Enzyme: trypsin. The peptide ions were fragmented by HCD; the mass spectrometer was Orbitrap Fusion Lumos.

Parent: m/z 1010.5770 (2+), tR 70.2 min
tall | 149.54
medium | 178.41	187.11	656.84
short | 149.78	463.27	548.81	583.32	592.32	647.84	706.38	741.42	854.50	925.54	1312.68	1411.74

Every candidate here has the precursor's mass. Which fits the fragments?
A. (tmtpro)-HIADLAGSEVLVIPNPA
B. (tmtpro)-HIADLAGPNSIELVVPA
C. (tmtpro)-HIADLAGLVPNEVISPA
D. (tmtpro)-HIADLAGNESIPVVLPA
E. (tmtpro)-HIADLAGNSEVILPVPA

The answer is E.

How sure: 99%
What each peak is: 187.11 -> y2; 656.84 -> b10^2; 647.84 -> b10-18^2; 706.38 -> b11^2; 592.32 -> b9^2; 548.81 -> b8^2; 925.54 -> b6; 1411.74 -> b11; 741.42 -> b4; 854.50 -> b5; 1312.68 -> b10; 583.32 -> b9-18^2